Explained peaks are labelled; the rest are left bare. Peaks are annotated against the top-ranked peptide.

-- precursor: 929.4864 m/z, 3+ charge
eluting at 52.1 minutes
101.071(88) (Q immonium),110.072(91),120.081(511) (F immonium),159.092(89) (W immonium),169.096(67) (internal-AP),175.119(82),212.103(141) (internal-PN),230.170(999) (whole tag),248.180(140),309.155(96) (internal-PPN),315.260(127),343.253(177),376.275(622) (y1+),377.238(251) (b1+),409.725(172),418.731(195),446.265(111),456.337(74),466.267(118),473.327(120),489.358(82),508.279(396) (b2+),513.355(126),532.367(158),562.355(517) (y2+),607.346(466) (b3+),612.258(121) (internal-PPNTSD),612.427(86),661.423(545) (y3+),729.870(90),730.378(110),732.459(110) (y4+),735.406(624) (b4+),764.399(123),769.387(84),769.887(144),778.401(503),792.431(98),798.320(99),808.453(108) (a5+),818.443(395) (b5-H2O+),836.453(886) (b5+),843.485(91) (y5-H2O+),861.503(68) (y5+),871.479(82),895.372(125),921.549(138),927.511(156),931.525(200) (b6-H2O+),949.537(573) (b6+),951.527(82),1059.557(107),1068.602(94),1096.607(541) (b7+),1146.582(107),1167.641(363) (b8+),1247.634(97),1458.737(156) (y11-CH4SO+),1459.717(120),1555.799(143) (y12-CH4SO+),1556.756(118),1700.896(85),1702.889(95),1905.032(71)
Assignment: (+229.16)-FMVQTIFAPPNTSDM(+15.99)EAVWK(+229.16)
Assignment confidence: 99%
Calculated monoisotopic mass: 2785.4225 Da
Precursor error: +5.3 ppm
Matched intensity: 67%
Bonds covered: 13 of 19
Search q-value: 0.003
From protein: Vesicle-associated membrane protein-associated protein A (VAPA, Q9P0L0)
Organism: Homo sapiens
Observed mass: 2785.437 Da

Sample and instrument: The sample derives from Homo sapiens. Quantitative proteomics comparing synovial tissue from rheumatoid arthritis and osteoarthritis patients undergoing joint replacement. Patient samples were pooled into three groups per disease, TMT-labelled, combined into one multiplex and fractionated by high pH reversed phase; each run is one fraction of the mixed sample. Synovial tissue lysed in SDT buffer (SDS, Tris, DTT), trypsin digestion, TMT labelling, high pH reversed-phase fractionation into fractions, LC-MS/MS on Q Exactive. Experimental condition: run type: fraction series; material: synovial tissue; mixed groups: rheumatoid arthritis pools and osteoarthritis pools; extract: high pH reversed-phase peptide fraction. Digested with trypsin. The instrument was Q Exactive, and the fragmentation method was HCD.